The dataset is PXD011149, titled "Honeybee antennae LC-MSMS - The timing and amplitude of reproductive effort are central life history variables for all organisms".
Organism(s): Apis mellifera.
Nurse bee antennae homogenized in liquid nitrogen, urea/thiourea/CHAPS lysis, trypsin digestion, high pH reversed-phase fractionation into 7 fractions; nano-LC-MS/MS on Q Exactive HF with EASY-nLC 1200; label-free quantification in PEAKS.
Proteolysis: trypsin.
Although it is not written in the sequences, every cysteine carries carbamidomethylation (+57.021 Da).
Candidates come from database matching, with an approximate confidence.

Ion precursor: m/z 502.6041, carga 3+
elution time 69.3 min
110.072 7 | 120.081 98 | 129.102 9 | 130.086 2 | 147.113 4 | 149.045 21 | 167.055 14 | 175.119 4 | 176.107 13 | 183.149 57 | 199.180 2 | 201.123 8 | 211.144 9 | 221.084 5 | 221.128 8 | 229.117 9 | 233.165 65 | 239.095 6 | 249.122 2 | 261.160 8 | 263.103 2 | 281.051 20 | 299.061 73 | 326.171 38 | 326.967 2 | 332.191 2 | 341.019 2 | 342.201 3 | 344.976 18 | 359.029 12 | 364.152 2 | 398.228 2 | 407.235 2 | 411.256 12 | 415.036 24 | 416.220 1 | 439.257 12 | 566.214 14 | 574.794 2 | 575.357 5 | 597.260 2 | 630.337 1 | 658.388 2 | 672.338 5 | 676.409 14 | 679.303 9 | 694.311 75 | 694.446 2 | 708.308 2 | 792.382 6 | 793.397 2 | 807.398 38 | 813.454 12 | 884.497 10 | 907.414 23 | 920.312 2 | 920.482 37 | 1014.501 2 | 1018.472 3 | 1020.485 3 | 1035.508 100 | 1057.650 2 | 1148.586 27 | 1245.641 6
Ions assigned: 147.113 is y1 +K, 332.191 is y4 +AGG, 597.260 is y6 +NE(na), 694.311 is y7 +P, 807.398 is y8 +L, 920.482 is y9 +I, 1035.508 is y10 +D, 1148.586 is y11 +I, 574.794 is y11++, 261.160 is b2 +FI, 1245.641 is b11, 129.102 is y1-H2O, 130.086 is y1-NH3, 1018.472 is y10-NH3, 233.165 is a2, 183.149 is IP-CO internal, 201.123 is ID-CO internal, 211.144 is IP internal, 229.117 is ID internal, 326.171 is PID internal, 342.201 is IDI internal, 439.257 is IPID internal, 120.081 is immonium F
Peptide candidates: {"FIPIDILPNEAGGK with a sodium ion in place of a proton (+21.982 Da); the site is not settled": "90%"}
From protein: Uncharacterized protein LOC413056 (LOC413056, A0A7M7MY60) | Neutral mass: 1504.790 Da